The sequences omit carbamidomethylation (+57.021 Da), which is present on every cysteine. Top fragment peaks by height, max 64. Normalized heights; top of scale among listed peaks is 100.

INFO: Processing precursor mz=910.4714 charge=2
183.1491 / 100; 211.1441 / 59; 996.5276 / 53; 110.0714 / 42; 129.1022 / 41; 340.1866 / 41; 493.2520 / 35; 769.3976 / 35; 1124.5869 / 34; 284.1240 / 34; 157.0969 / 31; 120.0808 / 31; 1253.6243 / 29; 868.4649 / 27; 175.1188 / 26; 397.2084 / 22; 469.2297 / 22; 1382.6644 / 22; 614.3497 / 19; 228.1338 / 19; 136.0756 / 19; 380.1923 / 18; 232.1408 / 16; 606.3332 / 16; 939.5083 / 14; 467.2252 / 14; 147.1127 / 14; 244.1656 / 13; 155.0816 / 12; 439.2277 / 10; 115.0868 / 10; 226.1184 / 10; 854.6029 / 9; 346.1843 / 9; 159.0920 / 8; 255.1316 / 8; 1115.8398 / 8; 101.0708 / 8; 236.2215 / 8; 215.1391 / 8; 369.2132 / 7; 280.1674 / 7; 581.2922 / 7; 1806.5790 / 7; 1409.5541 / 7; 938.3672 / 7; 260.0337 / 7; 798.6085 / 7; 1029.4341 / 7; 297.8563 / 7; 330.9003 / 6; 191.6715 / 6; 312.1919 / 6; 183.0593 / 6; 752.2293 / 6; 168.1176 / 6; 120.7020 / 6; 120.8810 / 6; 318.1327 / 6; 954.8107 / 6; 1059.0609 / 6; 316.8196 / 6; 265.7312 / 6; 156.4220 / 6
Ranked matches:
* VGAPLEEQGAVYIFNGR	0.99
PTMs: none
Molecular formula: C82H126N22O25
Calculated mass: 1818.9264 Da
Mass error: +1.0 ppm
Explained intensity: 63%
Bond coverage: 14 of 16
From protein: Integrin alpha-L (ITGAL, P20701)
Location: 541-557
Species: Homo sapiens
Observed mass: 1818.928 Da
Peak annotations:
101.07,immonium Q
120.08,immonium F
129.10,a2
136.08,immonium Y
157.10,b2
175.12,y1
183.15,internal PL-CO
211.14,internal PL
226.12,internal GAP
228.13,b3
232.14,y2
340.19,internal PLE
346.18,y3
469.23,internal PLEE
493.25,y4
606.33,y5
769.40,y6
868.46,y7
939.51,y8
996.53,y9
1124.59,y10
1253.62,y11
1382.66,y12

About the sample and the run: The sample derives from Homo sapiens. Spectra were acquired by HCD fragmentation.